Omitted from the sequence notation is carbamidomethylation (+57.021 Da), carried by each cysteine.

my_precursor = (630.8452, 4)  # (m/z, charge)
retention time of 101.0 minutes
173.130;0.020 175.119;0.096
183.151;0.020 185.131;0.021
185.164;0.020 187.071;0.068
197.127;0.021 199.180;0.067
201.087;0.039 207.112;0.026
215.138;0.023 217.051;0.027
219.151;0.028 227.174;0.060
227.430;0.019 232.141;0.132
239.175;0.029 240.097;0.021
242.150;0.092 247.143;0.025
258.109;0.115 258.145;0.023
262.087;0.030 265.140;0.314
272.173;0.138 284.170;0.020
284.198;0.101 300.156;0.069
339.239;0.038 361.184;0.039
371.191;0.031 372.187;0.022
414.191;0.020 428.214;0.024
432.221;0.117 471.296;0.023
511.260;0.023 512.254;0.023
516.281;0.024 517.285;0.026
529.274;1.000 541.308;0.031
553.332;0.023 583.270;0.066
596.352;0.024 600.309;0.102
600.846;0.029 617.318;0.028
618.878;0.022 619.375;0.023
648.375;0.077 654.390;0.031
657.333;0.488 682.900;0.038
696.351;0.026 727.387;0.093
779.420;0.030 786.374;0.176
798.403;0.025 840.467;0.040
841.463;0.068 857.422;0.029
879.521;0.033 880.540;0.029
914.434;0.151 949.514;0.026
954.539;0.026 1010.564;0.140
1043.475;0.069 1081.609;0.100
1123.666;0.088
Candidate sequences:
  LGIPLKEQMILAGIEGAEGAPAEGR [secure]
Formula: C110H186N30O35S
Calculated mass: 2519.3418 Da
Precursor mass error: +3.9 ppm
Explained intensity: 77%
Backbone bonds with an ion: 18 of 24
From protein: Iron-regulated ABC transporter membrane component SufB (Pden_3964, A1B936)
Species: Paracoccus denitrificans
Observed mass: 2519.352 Da
Fragment assignments:
175.119	y1
185.131	internal-LA
187.071	internal-EG
199.180	internal-IL-CO
201.087	internal-AE
227.174	internal-IL
232.141	y2
240.097	internal-EQ-H2O
242.150	internal-LAG
258.109	internal-EQ
258.145	internal-KE
265.140	y5++
284.198	b3
300.156	internal-GIE
339.239	internal-PLK
361.184	y3
371.191	internal-AGIE
432.221	y4
511.260	y5-H2O
512.254	y5-NH3
529.274	y5
553.332	b10-H2O++
600.309	y6
618.878	b11++
619.375	b11++ iso1
654.390	b12++
657.333	y7
682.900	b13++
727.387	internal-PLKEQM
786.374	y8
857.422	y9
879.521	b8
914.434	y10
1010.564	b9
1043.475	y11
1123.666	b10

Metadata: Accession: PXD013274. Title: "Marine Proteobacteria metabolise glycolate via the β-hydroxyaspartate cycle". Organism: Paracoccus denitrificans PD1222. Experimental condition: strain: PD1222; material: cells; time: mid-exponential phase; extract: SDS lysate, tryptic peptides (SP3). For digestion, trypsin was used. Acquisition instrument: Q Exactive.